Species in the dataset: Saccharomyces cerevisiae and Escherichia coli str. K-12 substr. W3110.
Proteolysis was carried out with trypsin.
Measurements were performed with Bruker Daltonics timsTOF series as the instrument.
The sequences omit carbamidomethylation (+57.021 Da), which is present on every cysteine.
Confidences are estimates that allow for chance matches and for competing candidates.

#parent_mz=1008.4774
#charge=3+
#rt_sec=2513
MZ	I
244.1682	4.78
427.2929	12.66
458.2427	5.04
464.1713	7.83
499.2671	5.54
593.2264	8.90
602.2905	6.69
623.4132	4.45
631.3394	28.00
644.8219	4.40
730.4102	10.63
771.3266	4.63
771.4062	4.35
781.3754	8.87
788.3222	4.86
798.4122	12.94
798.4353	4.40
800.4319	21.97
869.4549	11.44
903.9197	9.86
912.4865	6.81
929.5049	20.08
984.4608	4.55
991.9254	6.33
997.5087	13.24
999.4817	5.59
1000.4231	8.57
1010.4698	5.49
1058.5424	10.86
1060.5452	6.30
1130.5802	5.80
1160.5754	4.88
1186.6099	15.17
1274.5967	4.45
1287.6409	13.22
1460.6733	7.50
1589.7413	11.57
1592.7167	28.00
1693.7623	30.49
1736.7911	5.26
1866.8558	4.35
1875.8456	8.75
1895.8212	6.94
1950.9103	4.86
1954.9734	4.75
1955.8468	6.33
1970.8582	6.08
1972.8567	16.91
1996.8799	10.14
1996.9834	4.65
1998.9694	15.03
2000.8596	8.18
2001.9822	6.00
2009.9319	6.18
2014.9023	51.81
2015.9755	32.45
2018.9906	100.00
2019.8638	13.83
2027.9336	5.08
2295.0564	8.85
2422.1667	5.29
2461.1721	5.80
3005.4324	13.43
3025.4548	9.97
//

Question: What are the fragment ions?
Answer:
b5	458.2427
b7	602.2905
y6	631.3394
y7	730.4102
b9	798.4122
b10	869.4549
y17++	903.9197
y9-NH3	912.4865
y9	929.5049
b11	997.5087
y10	1058.5424
b12	1160.5754
y12	1186.6099
y25-H2O++	1274.5967
y13	1287.6409
b15	1460.6733
b16	1589.7413
b17	1736.7911
y19-NH3	2009.9319
y23	2422.1667
y24-H2O	2461.1721

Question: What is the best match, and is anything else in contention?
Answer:
- VVGAMSGPVAQYGDQEFTGAEQAVADINAK, probability 99%

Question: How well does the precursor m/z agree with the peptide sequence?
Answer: Taking 1008.4853 as the calculated m/z, the error equals -7.9 ppm.

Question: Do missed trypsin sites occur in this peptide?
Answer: It has none.

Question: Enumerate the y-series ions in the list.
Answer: y6, y7, y9, y10, y12, y13, y17 and y23.

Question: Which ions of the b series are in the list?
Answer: b5, b7, b9, b10, b11, b12, b15, b16 and b17.